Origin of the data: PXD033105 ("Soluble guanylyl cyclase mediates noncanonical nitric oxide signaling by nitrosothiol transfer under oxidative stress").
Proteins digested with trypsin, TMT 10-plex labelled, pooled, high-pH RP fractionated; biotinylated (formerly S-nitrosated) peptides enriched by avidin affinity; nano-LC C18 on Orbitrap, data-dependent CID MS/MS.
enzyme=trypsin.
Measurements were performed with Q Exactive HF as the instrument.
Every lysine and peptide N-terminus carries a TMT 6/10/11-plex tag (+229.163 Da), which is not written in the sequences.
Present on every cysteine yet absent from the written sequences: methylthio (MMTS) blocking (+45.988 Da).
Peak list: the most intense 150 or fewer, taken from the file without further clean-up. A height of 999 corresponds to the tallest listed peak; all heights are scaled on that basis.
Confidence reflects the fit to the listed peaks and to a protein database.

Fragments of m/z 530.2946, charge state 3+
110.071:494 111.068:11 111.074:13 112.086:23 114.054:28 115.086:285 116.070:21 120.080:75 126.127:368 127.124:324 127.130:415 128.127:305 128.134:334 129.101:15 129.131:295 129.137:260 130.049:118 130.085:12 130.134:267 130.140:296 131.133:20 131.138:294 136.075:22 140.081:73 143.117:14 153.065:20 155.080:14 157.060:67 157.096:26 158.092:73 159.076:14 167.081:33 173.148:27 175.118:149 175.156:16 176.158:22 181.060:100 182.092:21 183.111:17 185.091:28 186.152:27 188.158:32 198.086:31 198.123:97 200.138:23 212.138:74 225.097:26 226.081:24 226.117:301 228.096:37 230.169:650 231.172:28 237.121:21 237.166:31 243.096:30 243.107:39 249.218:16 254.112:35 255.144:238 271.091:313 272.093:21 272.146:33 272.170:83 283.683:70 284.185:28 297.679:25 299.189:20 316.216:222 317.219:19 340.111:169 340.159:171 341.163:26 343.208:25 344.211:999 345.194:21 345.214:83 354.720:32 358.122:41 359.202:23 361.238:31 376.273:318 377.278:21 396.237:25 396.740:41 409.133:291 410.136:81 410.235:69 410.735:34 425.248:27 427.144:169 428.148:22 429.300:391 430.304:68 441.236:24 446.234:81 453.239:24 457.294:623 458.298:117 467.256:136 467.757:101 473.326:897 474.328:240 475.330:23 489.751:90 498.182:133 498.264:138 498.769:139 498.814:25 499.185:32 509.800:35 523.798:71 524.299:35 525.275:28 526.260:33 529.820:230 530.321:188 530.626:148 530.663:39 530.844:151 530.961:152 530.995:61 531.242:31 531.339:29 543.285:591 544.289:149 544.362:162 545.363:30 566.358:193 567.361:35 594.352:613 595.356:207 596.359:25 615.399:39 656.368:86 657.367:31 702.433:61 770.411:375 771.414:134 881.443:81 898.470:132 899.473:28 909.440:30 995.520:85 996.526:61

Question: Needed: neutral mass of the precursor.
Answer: 1587.862 Da. Working: subtract the proton mass 1.00728 from the m/z, then multiply by 3.

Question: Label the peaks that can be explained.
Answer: 110.071 -> imm H; 111.074 -> imm H isotope; 112.086 -> imm R-NH3; 126.127 -> tag reporter; 127.124 -> tag reporter; 127.130 -> tag reporter; 128.127 -> tag reporter; 128.134 -> tag reporter; 129.131 -> tag reporter; 129.137 -> tag reporter; 130.134 -> tag reporter; 130.140 -> tag reporter; 131.133 -> tag reporter; 131.138 -> tag reporter; 157.096 -> int PS-CO; 158.092 -> y1-NH3; 167.081 -> int PS-H2O; 175.118 -> y1; 185.091 -> int PS; 198.123 -> int PQ-CO; 226.117 -> int PQ; 230.169 -> cleaved tag; 231.172 -> cleaved tag isotope; 243.107 -> int QN; 255.144 -> y2-NH3; 272.146 -> y5^2+; 272.170 -> y2; 297.679 -> b3^2+; 316.216 -> a1; 317.219 -> a1 isotope; 340.159 -> int PQN; 341.163 -> int PQN isotope; 344.211 -> b1; 345.214 -> b1 isotope; 359.202 -> y3; 410.235 -> b5^2+; 410.735 -> b5^2+ isotope; 429.300 -> a2; 430.304 -> a2 isotope; 446.234 -> y4; 453.239 -> int PQNL; 457.294 -> b2; 458.298 -> b2 isotope; 467.256 -> b6^2+; 467.757 -> b6^2+ isotope; 489.751 -> y9-NH3^2+; 498.264 -> y9^2+; 498.769 -> y9^2+ isotope; 523.798 -> b7^2+; 524.299 -> b7^2+ isotope; 525.275 -> y5-H2O; 526.260 -> y5-NH3; 543.285 -> y5; 544.289 -> y5 isotope; 566.358 -> a3; 567.361 -> a3 isotope; 594.352 -> b3; 595.356 -> b3 isotope; 596.359 -> b3 2nd isotope; 656.368 -> y6; 657.367 -> y6 isotope; 770.411 -> y7; 771.414 -> y7 isotope; 881.443 -> y8-NH3; 898.470 -> y8; 899.473 -> y8 isotope; 995.520 -> y9; 996.526 -> y9 isotope

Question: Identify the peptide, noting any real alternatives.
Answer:
  NIHPQNLPSSPR, 99%

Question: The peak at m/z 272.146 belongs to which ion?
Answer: That's y5^2+ at m/z 272.146, in other words the last 5 residues (PSSPR), charge 2+.

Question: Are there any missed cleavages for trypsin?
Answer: No.

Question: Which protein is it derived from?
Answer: Pre-B-cell leukemia transcription factor-interacting protein 1 (Pbxip1, A2VD12, Rattus norvegicus), residues 124 to 135.